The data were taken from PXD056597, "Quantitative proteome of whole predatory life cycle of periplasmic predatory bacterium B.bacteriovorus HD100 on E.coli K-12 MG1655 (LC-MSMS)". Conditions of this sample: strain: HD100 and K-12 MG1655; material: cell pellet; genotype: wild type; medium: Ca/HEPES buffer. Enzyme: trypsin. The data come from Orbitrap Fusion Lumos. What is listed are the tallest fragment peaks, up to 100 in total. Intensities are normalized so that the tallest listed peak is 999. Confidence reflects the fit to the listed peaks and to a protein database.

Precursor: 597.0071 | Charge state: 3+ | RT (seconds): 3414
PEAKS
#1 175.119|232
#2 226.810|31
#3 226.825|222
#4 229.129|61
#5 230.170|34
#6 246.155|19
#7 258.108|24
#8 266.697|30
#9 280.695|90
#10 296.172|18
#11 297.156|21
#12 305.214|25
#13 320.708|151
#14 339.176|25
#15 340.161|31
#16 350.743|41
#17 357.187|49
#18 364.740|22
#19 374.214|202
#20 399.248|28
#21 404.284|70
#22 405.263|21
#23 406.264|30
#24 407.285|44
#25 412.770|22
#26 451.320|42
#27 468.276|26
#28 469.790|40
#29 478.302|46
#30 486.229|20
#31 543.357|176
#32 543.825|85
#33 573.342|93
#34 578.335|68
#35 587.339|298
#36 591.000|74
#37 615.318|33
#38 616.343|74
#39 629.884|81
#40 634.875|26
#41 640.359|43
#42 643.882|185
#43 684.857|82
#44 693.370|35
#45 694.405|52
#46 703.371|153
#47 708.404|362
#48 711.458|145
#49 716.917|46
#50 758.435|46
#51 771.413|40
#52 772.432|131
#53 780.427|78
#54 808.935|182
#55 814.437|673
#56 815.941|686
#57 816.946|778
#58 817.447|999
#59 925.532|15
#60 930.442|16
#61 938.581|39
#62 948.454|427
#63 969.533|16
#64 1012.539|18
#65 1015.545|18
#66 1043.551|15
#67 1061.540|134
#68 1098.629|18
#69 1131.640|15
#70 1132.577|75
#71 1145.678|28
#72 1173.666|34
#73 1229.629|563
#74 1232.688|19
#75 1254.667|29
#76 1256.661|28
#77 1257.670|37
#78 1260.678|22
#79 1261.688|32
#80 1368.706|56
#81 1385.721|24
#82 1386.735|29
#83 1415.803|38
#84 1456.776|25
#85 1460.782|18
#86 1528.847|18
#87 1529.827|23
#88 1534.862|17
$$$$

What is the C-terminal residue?
The residue is arginine (R).

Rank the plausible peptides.
[+304.2071]-VRPALGGMSLEQAR
P(correct): 0.99
Other candidates: nothing close

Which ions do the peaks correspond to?
y1: 175.119
y2-NH3: 229.129
y2: 246.155
int EQ: 258.108
b2++: 280.695
intact tag: 305.214
b3-NH3++: 320.708
y3-NH3: 357.187
b4++: 364.740
y3: 374.214
b1: 404.284
b5-NH3++: 412.770
b7-NH3++: 469.790
b7++: 478.302
y4-NH3: 486.229
b2-NH3: 543.357
b8++: 543.825
b9-H2O++: 578.335
b9++: 587.339
parent-H2O+++: 591.000
y12++: 615.318
y5: 616.343
b10-H2O++: 634.875
b10++: 643.882
y13-NH3++: 684.857
y13++: 693.370
y6: 703.371
b11++: 708.404
b12++: 772.432
y9-H2O: 930.442
b7-NH3: 938.581
y9: 948.454
y10: 1061.540
y11: 1132.577
a9: 1145.678
b9: 1173.666
y12: 1229.629
y13-NH3: 1368.706
y13: 1385.721
y13 isotope: 1386.735
b11: 1415.803